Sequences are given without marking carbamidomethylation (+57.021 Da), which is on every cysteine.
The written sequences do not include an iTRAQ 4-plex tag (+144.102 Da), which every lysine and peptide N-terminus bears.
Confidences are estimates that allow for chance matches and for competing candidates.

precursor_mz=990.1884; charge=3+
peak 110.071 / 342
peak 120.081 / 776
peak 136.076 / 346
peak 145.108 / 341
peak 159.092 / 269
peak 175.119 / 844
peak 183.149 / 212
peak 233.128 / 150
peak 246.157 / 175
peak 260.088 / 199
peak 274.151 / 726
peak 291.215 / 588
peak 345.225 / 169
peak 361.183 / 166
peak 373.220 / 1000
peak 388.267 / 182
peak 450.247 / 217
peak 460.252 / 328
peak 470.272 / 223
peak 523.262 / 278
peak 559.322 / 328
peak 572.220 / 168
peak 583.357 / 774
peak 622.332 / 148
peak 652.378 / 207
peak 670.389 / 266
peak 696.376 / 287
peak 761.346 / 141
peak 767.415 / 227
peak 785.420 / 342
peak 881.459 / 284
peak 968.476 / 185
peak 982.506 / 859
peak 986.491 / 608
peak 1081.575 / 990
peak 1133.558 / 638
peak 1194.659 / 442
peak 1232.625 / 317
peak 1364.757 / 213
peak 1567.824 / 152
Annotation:
175.119	y1
361.183	y3
460.252	y4
559.322	y5
696.376	y6
767.415	y7
881.459	y8
982.506	y9
1081.575	y10
1194.659	y11
1364.757	y13
274.151	b1
373.220	b2
470.272	b3
583.357	b4
670.389	b5
785.420	b6
986.491	b9
1133.558	b10
1232.625	b11
652.378	b5-H2O
968.476	b9-H2O
246.157	a1
345.225	a2
260.088	SN(deam)G internal
110.071	immonium H
120.081	immonium F
145.108	tag ion
Likeliest peptide: EVPISN(deam)GSGFVVASDGLIVTNAHVVADR
Confidence in the match: secure
PTMs: deamidation on N6 | Calculated mass: 2967.5423 Da | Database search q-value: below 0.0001 | Protein: Serine protease HTRA2, mitochondrial (Htra2, Q9JIY5) | Residues: 176-203 | Organism: Mus musculus | Measured neutral mass: 2967.543 Da

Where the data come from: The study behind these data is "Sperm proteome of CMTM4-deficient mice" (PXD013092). Species: Mus musculus. Sample conditions: material: sperm; itraq mix: Cmtm4 knockout and wild type. Peptides were generated by digestion with trypsin. Analysis was carried out on Q Exactive.